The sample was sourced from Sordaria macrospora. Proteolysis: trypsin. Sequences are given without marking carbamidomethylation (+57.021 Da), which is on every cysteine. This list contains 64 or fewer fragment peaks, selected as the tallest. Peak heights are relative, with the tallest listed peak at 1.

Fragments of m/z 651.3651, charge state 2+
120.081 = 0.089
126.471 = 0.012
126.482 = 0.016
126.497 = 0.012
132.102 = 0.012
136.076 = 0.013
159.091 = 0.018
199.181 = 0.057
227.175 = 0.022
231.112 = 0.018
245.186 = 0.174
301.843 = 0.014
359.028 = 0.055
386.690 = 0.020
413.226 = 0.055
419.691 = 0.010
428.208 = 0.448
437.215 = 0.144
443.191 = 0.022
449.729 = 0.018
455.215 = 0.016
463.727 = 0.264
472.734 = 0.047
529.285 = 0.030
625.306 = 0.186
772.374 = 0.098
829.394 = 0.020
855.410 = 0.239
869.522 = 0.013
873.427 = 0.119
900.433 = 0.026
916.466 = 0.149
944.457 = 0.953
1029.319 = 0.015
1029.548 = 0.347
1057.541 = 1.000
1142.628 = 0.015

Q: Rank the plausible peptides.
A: RGQAPDFTALIL
Probability: 99%
Next best: none found

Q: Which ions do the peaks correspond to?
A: 1057.541 is b10, 944.457 is b9, 428.208 is b8-H2O(2+), 1029.548 is a10, 463.727 is b9-H2O(2+), 855.410 is b8-H2O, 625.306 is b6, 245.186 is y2, 916.466 is a9, 437.215 is b8(2+), 873.427 is b8, 772.374 is b7, 120.081 is immonium F, 413.226 is b4, 472.734 is b9(2+), 227.175 is y2-H2O, 386.690 is b7(2+), 132.102 is y1